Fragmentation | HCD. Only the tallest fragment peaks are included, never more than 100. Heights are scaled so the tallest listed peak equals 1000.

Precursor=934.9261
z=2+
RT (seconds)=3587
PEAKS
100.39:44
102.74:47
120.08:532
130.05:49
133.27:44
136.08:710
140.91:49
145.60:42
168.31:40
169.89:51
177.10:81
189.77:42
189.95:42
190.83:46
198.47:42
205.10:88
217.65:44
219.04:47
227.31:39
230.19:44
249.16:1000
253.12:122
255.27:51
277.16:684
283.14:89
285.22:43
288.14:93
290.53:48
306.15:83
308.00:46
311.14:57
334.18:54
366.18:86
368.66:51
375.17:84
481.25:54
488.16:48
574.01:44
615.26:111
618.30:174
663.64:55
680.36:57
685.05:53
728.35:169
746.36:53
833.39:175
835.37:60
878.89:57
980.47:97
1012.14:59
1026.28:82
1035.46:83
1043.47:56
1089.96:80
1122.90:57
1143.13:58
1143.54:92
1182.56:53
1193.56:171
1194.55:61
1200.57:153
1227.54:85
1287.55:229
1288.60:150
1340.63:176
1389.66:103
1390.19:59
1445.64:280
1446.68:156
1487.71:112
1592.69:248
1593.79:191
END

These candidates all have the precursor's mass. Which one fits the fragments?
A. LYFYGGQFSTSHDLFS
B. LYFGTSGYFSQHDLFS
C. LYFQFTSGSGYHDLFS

The answer is LYFGTSGYFSQHDLFS, option B. b and y ions with a match: 5 for A, 9 for B and 5 for C.

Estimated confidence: confident
Fragment ions: {"120.08": "imm. F", "136.08": "imm. Y", "177.10": "int(FG-28)", "205.10": "int(FG)", "249.16": "a(2)", "253.12": "y(2)", "277.16": "b(2)", "283.14": "int(YF-28)", "288.14": "int(FGT-18)", "306.15": "int(FGT)", "311.14": "int(YF)", "481.25": "b(4)", "618.30": "y(5)", "728.35": "y(6)-18", "746.36": "y(6)", "833.39": "y(7)", "980.47": "y(8)", "1143.54": "y(9)", "1287.55": "y(11)", "1445.64": "y(13)", "1592.69": "y(14)"}